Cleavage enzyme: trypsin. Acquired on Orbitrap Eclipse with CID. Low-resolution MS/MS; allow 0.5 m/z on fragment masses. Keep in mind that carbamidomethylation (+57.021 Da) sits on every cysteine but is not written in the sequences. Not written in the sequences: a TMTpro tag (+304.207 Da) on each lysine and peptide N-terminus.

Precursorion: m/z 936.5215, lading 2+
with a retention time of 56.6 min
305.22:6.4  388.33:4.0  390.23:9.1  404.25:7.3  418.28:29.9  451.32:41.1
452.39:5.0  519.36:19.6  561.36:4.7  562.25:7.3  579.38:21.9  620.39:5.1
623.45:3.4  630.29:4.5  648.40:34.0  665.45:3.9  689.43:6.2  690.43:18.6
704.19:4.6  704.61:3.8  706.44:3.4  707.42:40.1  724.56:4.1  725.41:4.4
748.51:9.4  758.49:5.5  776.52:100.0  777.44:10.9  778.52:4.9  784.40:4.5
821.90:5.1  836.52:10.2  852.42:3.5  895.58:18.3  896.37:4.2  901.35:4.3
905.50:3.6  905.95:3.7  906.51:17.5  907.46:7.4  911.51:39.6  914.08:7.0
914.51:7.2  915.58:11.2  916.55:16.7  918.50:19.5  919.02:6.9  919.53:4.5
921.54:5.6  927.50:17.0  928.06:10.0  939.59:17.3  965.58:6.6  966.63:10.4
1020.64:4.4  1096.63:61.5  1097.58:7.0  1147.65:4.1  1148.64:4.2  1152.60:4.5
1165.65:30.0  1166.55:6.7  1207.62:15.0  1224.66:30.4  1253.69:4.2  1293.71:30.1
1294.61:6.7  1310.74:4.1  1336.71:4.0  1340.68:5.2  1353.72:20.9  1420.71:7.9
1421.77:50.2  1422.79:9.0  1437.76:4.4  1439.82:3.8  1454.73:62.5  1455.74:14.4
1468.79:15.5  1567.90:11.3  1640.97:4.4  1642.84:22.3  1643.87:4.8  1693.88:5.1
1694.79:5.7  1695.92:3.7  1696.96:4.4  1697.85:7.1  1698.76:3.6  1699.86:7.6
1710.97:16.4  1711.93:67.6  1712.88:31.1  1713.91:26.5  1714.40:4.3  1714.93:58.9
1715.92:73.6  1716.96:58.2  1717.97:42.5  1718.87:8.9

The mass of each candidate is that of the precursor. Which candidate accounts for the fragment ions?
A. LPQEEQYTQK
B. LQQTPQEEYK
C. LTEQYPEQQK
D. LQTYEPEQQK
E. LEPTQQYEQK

C - LTEQYPEQQK. b and y ions matched to peaks: 7 for A, 5 for B, 16 for C, 10 for D and 6 for E.

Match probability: 0.99
Fragment assignments:
390.23 → a1
418.28 → b1
451.32 → y1
452.39 → y1 isotope
519.36 → b2
561.36 → y2-18
579.38 → y2
620.39 → a3
630.29 → b3-18
648.40 → b3
689.43 → y3-18
690.43 → y3-17
707.42 → y3
748.51 → a4
758.49 → b4-18
776.52 → b4
777.44 → b4 isotope
836.52 → y4
915.58 → y5-18
916.55 → y5-17
921.54 → b5-18
927.50 → p-18^2+
939.59 → b5
1096.63 → y6
1097.58 → y6 isotope
1147.65 → b7-18
1148.64 → b7-17
1165.65 → b7
1166.55 → b7 isotope
1207.62 → y7-17
1224.66 → y7
1293.71 → b8
1294.61 → b8 isotope
1336.71 → y8-17
1353.72 → y8
1421.77 → b9
1422.79 → b9 isotope
1437.76 → y9-17
1454.73 → y9
1455.74 → y9 isotope